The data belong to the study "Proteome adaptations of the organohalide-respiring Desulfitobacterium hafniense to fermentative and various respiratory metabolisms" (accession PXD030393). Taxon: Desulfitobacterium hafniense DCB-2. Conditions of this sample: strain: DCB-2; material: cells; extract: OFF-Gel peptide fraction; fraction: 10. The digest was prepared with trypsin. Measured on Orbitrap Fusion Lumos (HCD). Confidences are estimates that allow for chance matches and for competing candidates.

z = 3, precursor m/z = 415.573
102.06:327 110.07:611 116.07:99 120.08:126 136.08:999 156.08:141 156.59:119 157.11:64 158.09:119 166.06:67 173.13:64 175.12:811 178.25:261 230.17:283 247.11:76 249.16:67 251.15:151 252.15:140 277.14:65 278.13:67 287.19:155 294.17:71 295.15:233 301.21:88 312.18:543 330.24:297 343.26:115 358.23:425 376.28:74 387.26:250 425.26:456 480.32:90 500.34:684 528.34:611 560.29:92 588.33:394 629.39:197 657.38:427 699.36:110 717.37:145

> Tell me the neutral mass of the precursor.
1243.697 Da = 3 × (m/z − 1.00728).

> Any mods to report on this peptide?
Yes, the peptide has a TMT 6/10/11-plex tag on the N-terminus and deamidation on Q5.

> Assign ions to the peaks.
110.07 → immonium H
136.08 → immonium Y
156.59 → y2 2+
157.11 → y1-H2O
158.09 → y1-NH3
175.12 → y1
230.17 → intact tag
251.15 → int LH
287.19 → b1
294.17 → y2-H2O
295.15 → y2-NH3
312.18 → y2
330.24 → a2
358.23 → b2
387.26 → a3
425.26 → y3
500.34 → a4
528.34 → b4
588.33 → y4
629.39 → a5
657.38 → b5
717.37 → y5

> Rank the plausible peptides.
(+229.16)-GAGLQ(+0.98)YLHR [99%]

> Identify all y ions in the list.
y1, y2, y3, y4 and y5.

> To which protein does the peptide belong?
Acyl-ACP thioesterase (Dhaf_3168, B8G1D8), residues 219 to 227.

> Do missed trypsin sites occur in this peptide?
No, none.

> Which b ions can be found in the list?
b1, b2, b4 and b5.